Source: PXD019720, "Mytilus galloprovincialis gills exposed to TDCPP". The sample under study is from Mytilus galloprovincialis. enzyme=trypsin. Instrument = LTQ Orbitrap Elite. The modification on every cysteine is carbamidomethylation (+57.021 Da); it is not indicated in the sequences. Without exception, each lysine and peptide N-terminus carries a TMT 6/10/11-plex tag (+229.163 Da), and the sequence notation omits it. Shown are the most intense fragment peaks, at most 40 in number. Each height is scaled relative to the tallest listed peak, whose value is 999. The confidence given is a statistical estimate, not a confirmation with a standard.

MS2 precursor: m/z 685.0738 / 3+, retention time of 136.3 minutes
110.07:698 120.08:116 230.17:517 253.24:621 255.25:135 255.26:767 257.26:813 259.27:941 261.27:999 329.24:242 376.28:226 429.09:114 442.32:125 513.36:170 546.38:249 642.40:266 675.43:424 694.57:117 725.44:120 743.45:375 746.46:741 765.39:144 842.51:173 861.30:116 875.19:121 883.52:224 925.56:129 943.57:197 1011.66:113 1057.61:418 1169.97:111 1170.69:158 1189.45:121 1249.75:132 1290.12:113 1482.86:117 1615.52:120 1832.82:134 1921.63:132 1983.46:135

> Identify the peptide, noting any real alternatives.
1) VLAETVTNLHAEGLK (very high)

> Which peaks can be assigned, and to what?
{"y1": 376.28, "y3": 546.38, "y4": 675.43, "y5": 746.46, "y6": 883.52, "b1": 329.24, "b2": 442.32, "b3": 513.36, "b4": 642.40, "b5": 743.45, "b6": 842.51, "b7": 943.57, "b8": 1057.61, "b9": 1170.69, "b5-H2O": 725.44, "b7-H2O": 925.56, "imm. H": 110.07, "tag ion": 230.17}

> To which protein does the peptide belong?
Dynein heavy chain, axonemal (MGAL_10B071738, A0A8B6E1I1), residues 1795 to 1809.

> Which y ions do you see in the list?
y1, y3, y4, y5 and y6.

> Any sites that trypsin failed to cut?
No.

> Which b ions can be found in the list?
b1, b2, b3, b4, b5, b6, b7, b8 and b9.